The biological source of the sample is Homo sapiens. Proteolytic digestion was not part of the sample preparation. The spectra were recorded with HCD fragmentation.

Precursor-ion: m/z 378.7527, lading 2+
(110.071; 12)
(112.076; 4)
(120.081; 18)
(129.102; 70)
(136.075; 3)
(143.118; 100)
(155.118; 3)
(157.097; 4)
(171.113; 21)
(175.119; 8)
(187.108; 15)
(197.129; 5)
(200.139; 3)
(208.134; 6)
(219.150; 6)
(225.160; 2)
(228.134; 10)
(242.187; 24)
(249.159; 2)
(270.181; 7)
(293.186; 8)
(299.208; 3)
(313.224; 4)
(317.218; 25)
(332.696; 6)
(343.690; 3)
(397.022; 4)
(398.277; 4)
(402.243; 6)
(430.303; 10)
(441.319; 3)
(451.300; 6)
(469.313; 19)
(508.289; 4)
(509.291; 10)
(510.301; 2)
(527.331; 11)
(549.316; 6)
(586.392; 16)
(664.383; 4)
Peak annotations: 317.218: y3, 430.303: y4, 586.392: y6, 171.113: b2, 228.134: b3, 299.208: y3-H2O, 143.118: a2, 200.139: a3, 270.181: int. GVI, 313.224: int. IKA, 398.277: int. GVIK
Candidate: AVGVIKAV - 75% / AVGVLKAV - 20%
I/L variants: identical fragment masses.
Precursor neutral mass: 755.491 Da